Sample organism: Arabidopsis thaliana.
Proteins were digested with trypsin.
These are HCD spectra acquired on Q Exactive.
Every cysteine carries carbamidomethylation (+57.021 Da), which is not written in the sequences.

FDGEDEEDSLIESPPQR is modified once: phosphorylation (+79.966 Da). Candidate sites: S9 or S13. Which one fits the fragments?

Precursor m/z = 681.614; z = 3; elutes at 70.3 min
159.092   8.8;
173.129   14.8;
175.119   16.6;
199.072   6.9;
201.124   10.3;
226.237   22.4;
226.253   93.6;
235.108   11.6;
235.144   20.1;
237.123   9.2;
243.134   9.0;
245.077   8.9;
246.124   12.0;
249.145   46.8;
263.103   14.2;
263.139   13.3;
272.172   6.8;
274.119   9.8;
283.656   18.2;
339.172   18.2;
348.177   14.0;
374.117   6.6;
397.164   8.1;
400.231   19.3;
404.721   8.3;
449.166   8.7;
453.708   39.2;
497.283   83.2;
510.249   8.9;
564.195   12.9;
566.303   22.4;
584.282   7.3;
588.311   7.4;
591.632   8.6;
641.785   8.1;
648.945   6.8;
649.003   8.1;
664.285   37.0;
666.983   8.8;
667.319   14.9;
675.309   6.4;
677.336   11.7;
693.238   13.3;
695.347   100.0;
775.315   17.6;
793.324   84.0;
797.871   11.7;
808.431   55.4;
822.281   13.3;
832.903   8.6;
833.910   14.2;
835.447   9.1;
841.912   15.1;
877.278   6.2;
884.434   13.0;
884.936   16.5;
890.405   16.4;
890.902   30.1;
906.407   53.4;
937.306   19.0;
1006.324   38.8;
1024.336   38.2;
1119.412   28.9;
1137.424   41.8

The site is S13: FDGEDEEDSLIES(ph)PPQR. ion(s): y6 at 793.324, y7 at 906.407 and b10 at 1137.424 | fits: S13 | does not fit: S9.

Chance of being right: 0.99
Interpreted peaks: 173.13 -> int. SL-28 | 175.12 -> y1 | 201.12 -> int. SL | 235.11 -> a2 | 243.13 -> int. IE | 245.08 -> int. ED | 249.15 -> y4^2 | 263.10 -> b2 | 283.66 -> y5-98^2 | 348.18 -> y6-98^2 | 374.12 -> int. EDE | 397.16 -> y6^2 | 400.23 -> y3 | 404.72 -> y7-98^2 | 449.17 -> b4 | 453.71 -> y7^2 | 497.28 -> y4 | 510.25 -> y8^2 | 564.20 -> b5 | 566.30 -> y5-98 | 664.29 -> y5 | 693.24 -> b6 | 695.35 -> y6-98 | 775.32 -> y6-18 | 793.32 -> y6 | 808.43 -> y7-98 | 822.28 -> b7 | 906.41 -> y7 | 937.31 -> b8 | 1006.32 -> b9-18 | 1024.34 -> b9 | 1119.41 -> b10-18 | 1137.42 -> b10